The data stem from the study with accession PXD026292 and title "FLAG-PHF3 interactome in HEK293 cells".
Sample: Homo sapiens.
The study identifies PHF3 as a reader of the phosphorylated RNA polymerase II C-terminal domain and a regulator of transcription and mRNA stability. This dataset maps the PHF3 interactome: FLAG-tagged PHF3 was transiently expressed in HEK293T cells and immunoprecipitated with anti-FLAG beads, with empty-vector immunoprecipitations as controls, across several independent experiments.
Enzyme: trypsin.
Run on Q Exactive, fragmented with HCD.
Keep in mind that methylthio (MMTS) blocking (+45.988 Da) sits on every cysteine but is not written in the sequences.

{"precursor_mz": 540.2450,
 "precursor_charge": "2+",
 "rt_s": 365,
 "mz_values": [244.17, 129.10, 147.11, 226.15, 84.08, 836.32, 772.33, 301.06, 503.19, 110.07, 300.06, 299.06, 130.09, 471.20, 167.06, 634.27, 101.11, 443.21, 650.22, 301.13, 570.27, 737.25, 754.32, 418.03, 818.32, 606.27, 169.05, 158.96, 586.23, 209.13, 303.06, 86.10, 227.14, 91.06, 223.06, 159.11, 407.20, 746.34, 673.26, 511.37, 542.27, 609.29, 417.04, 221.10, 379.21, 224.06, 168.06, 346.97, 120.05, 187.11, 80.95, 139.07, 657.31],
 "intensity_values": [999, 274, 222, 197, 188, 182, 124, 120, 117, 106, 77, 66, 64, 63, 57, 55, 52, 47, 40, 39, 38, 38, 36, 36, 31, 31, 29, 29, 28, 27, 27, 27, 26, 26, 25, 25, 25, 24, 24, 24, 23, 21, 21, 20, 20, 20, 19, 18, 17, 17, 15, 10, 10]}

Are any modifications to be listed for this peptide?
Yep: oxidation on M3.

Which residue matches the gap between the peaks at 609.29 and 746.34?
The difference is 137.05, which corresponds to histidine (H), residue mass 137.06.

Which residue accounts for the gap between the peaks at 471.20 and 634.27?
The difference is 163.07, which corresponds to tyrosine (Y), residue mass 163.06.

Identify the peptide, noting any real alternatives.
VSM[Oxidation]HYSDPK (very high, 99%)

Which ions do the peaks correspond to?
imm(K-17) = 84.08, imm(K) = 101.11, imm(H) = 110.07, y1-18 = 129.10, y1-17 = 130.09, y1 = 147.11, a2 = 159.11, b2 = 187.11, y2-18 = 226.15, y2-17 = 227.14, y2 = 244.17, internal HY = 301.13, b4-64 = 407.20, a4 = 443.21, b4 = 471.20, internal HYSD = 503.19, b5-64 = 570.27, a5 = 606.27, y5 = 609.29, b5 = 634.27, y6 = 746.34, b7-64 = 772.33, b7-18 = 818.32, b7 = 836.32

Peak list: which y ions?
y1, y2, y5 and y6.

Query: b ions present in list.
b2, b4, b5 and b7.

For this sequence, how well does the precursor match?
Taking 540.2449 as the calculated m/z, the error equals +0.1 ppm.